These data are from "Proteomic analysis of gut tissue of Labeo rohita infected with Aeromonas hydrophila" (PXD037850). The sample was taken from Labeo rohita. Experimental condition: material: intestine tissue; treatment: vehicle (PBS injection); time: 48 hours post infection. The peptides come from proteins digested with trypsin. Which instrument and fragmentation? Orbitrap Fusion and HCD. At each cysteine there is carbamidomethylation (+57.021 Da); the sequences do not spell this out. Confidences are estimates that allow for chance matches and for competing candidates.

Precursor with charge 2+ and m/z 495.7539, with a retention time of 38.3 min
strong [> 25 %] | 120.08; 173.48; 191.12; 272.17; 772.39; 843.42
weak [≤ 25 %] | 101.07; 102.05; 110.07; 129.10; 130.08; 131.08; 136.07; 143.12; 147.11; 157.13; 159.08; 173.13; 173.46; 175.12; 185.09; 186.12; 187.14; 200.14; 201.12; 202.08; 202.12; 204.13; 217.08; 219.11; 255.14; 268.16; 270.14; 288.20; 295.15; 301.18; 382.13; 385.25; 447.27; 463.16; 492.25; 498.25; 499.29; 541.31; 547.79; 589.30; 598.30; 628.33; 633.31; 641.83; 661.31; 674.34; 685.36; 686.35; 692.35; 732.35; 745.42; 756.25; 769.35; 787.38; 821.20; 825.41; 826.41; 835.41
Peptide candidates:
- FASGENLPR, probability 99%
Elemental formula: C43H67N13O14
Theoretical neutral mass: 989.4930 Da
Error: +0.2 ppm
Backbone bonds with an ion: 8 of 8
Precursor neutral mass: 989.493 Da
Annotated peaks:
175.12  y1
272.17  y2
385.25  y3
499.29  y4
628.33  y5
685.36  y6
772.39  y7
843.42  y8
219.11  b2
255.14  y2-NH3
825.41  y8-H2O
191.12  a2
131.08  internal-AS-CO
159.08  internal-AS
102.05  imm E
120.08  imm F